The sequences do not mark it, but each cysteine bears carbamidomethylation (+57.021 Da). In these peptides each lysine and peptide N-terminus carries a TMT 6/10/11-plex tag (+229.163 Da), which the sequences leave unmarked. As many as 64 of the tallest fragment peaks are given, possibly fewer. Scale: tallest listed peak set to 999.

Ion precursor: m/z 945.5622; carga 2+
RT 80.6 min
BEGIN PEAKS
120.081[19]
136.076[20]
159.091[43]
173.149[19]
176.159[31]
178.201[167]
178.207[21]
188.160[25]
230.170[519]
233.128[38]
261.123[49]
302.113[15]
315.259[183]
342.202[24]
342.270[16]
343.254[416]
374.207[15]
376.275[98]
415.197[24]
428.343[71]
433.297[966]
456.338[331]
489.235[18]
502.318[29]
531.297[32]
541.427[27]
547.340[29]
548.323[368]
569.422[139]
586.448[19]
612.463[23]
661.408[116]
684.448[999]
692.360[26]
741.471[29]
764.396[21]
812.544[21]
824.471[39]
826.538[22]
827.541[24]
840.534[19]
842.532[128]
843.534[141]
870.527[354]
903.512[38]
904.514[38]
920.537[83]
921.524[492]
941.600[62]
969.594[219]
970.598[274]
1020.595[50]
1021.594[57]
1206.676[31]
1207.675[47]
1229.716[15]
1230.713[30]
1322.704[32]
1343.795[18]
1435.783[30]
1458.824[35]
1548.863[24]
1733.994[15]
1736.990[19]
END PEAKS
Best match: LILDWVPYIN(deam)GK
Match probability: 0.99
Not ruled out: none in contention
Chemical formula: C86[13C]8H146N16[15N]2O22
Calculated monoisotopic mass: 1889.1068 Da
Share of listed intensity explained: 81%
Bond coverage: 11 of 11
Source protein: Cytochrome b-c1 complex subunit 10 (Uqcr11, Q9CPX8)
Location: 40-51
Order taken from the database: none
What each peak is: 136.076 is imm(Y); 159.091 is imm(W); 230.170 is tag ion; 233.128 is int PY-CO; 261.123 is int PY; 302.113 is int DW; 315.259 is a1; 342.202 is int ILD; 343.254 is b1; 374.207 is int PYI; 376.275 is y1; 415.197 is int LDW; 428.343 is a2; 433.297 is y2; 456.338 is b2; 489.235 is int PYIN(deam); 531.297 is y3-NH3; 541.427 is a3; 548.323 is y3; 569.422 is b3; 661.408 is y4; 684.448 is b4; 824.471 is y5; 842.532 is a5; 870.527 is b5; 921.524 is y6; 941.600 is a6; 969.594 is b6; 1020.595 is y7; 1021.594 is y7 13C; 1206.676 is y8; 1229.716 is b8

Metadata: Biological source: Mus musculus. Sample conditions: run type: fraction series; material: liver; genotype: Hlcs floxed; time: 24 h fasted; tmt mix: eGFP-injected control and iCre-injected Hlcs liver knockout; fraction: 24. Peptides were produced with trypsin as the protease. Instrument and fragmentation method: Orbitrap Fusion Lumos, HCD.